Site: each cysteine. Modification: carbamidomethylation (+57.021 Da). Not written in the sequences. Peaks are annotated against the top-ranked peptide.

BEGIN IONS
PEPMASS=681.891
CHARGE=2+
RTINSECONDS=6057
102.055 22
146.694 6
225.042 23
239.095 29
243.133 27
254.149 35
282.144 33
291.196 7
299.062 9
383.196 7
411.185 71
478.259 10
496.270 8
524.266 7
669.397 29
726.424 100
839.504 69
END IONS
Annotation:
* 102.055 = Imm-E
* 243.133 = internal IE
* 254.149 = a3
* 282.144 = b3
* 411.185 = b4
* 496.270 = a5
* 524.266 = b5
* 669.397 = y7
* 726.424 = y8
* 839.504 = y9
Peptide call: [Gln->pyro-Glu]-QGIEILGPVGVAAR (90%)
Elemental formula: C61H103N17O18
Monoisotopic mass: 1361.7667 Da
Matched intensity: 81%
Bond coverage: 5 of 13
Neutral mass: 1361.767 Da
Order not shown by the fragments: Q1-I3, P8-R14

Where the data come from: Sample conditions: organism: Mycobacterium smegmatis; material: cell lysate immunoprecipitate; treatment: anti-FLAG pull-down; time: 12 h growth. Digestion protease: trypsin. The spectra come from orbitrap, and fragmentation was by HCD.